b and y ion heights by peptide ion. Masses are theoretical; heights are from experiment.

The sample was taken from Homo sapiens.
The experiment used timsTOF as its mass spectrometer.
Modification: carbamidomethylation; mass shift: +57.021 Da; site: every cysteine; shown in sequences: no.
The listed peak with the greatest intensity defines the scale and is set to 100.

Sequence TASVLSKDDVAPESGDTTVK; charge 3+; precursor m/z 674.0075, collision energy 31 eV
260.1241 8 b3
448.2766 13 y4
459.2324 9 b9^2
467.2298 100 y9^2
472.2766 12 b5
502.7484 14 y10^2
508.7666 10 b10^2
544.2852 34 b11^2
559.3086 9 b6
563.3035 8 y5
592.8115 8 b12^2
620.3250 5 y6
687.4036 17 b7
707.3570 15 y7
729.3596 11 b15^2
731.3570 21 y14^2
774.8730 12 y15^2
802.4305 5 b8
831.4150 22 y16^2
836.3996 12 y8
837.3969 7 b17^2
880.9493 14 y17^2
917.4575 14 b9
924.4653 14 y18^2
933.4524 24 y9
937.4549 8 b19^2
959.9838 10 y19^2
1004.4895 8 y10
1016.5259 6 b10
1087.5630 11 b11
1103.5579 5 y11

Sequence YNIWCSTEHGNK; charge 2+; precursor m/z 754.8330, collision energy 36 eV
261.1557 71 y2
278.1135 100 b2
318.1772 14 y3
391.1976 62 b3
455.2361 40 y4
577.2769 25 b4
584.2787 40 y5
685.3264 39 y6
737.3076 43 b5
772.3584 28 y7
932.3890 51 y8
1054.4298 45 b8
1118.4684 44 y9
1191.4888 20 b9
1231.5525 26 y10

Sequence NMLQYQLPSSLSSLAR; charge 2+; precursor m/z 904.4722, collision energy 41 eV
359.1747 34 b3
446.2722 38 y4
487.2333 53 b4
533.3042 74 y5
646.3882 27 y6
650.2966 26 b5
733.4203 22 y7
778.3552 48 b6
820.4523 22 y8
891.4393 32 b7
917.5051 54 y9
1030.5891 52 y10
1075.5240 44 b9
1158.6477 100 y11
1321.7111 35 y12
1562.8536 26 y14

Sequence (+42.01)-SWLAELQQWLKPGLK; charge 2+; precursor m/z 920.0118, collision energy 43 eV
316.1292 100 b2
317.2183 62 y3
414.2711 68 y4
542.3661 25 y5
629.2930 22 b5
655.4501 34 y6
742.3770 31 b6
969.5880 22 y8
998.4942 22 b8

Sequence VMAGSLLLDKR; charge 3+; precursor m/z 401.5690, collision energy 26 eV
303.2139 100 y2
322.7081 96 y5^2
379.2502 76 y6^2
418.2408 51 y3
451.2769 75 y8^2
531.3250 66 y4
559.2908 39 b6
644.4090 41 y5
757.4930 37 y6
844.5251 34 y7
901.5466 34 y8
972.5837 44 y9

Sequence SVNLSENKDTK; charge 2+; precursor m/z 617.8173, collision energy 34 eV
301.1506 100 b3
363.1874 97 y3
605.3253 79 y5
734.3679 62 y6
821.4000 74 y7
934.4840 57 y8
987.4742 52 b9
1048.5270 70 y9
1088.5219 56 b10

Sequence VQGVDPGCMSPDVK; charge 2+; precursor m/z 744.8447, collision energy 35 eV
228.1343 62 b2
246.1812 88 y2
285.1557 71 b3
361.2082 75 y3
384.2242 62 b4
458.2609 74 y4
499.2511 37 b5
545.2930 21 y5
653.3253 34 b7
676.3334 31 y6
813.3560 42 b8
836.3641 45 y7
893.3856 26 y8
944.3964 42 b9
990.4383 70 y9
1031.4285 31 b10
1105.4652 100 y10
1204.5337 50 y11
1243.5082 21 b12
1261.5552 24 y12

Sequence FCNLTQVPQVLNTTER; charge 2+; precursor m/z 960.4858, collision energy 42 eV
506.2569 58 y4
620.2998 37 y5
733.3839 25 y6
960.4608 100 b8
960.5109 19 y8
1057.5636 31 y9
1088.5193 30 b9
1187.5878 26 b10

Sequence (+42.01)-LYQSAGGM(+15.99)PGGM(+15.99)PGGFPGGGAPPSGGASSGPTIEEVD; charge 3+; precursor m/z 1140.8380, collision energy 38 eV
362.1558 40 y3
491.1984 67 y4
604.2825 40 y5
802.3829 94 y7
859.4044 77 y8
946.4364 73 y9
1020.4455 56 b10
1033.4684 97 y10
1104.5055 35 y11
1499.6860 100 y16

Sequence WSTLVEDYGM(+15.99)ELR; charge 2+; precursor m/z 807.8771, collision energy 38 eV
274.1186 59 b2
288.2030 68 y2
375.1663 55 b3
417.2456 70 y3
488.2504 77 b4
564.2810 58 y4
587.3188 69 b5
621.3025 80 y5
716.3614 45 b6
784.3658 47 y6
831.3883 41 b7
899.3928 100 y7
1028.4353 57 y8
1127.5038 66 y9
1240.5878 77 y10
1341.6355 75 y11
1428.6675 48 y12

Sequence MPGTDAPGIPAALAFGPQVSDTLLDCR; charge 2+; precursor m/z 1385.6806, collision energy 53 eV
335.1496 100 y2
840.3920 83 b9
1303.6311 96 y11
1360.6526 91 y12
1507.7209 52 y13

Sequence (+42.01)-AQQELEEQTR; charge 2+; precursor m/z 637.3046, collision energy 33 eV
242.1135 46 b2
276.1666 61 y2
370.1721 43 b3
404.2252 54 y3
499.2147 42 b4
533.2678 99 y4
612.2988 70 b5
662.3104 36 y5
741.3414 72 b6
775.3945 36 y6
904.4371 100 y7
1032.4956 80 y8
1160.5542 18 y9

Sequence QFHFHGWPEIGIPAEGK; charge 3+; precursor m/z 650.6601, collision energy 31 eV
470.7143 36 b7^2
501.2668 33 y5
505.7795 100 y10^2
519.2407 56 b8^2
560.2616 41 b4
583.7620 22 b9^2
614.3508 27 y6
640.3040 33 b10^2
671.3723 48 y7
725.3568 35 b12^2
754.3420 27 b6
784.4564 20 y8
837.9230 57 y15^2
911.4572 31 y16^2
913.4989 20 y9
940.4213 20 b7
1010.5517 16 y10
1166.5166 21 b9
1336.6222 27 b11